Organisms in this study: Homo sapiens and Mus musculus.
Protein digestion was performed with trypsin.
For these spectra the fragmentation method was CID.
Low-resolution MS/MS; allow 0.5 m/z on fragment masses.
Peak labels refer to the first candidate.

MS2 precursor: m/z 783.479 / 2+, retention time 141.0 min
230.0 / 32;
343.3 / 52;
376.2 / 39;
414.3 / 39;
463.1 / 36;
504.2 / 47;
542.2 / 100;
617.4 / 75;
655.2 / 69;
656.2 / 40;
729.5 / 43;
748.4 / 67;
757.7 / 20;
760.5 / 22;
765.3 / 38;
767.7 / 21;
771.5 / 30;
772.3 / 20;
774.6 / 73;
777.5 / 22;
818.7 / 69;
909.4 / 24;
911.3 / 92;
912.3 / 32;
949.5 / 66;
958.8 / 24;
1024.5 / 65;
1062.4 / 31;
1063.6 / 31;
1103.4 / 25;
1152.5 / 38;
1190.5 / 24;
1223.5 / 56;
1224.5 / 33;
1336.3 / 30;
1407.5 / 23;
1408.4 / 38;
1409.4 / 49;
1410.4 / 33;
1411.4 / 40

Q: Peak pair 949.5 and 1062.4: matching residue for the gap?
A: Here the gap is 112.9, a match for leucine or isoleucine (L/I) with its residue mass of 113.1.

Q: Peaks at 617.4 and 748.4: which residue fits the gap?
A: That is a gap of 131.0, so it matches methionine (M) (residue mass 131.0).

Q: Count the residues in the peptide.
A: 9 residues long.

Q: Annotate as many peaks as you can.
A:
343.3	b1
376.2	y1
414.3	b2
504.2	y2
542.2	b3
617.4	y3
655.2	b4
748.4	y4
774.6	precursor-H2O 2+
911.3	y5
912.3	y5 isotope
949.5	b6
1024.5	y6
1062.4	b7
1152.5	y7
1190.5	b8
1223.5	y8
1224.5	y8 isotope

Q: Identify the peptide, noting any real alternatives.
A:
#1 [TMT6plex]-IAQLYMIQK[TMT6plex] (99%)

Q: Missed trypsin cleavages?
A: None.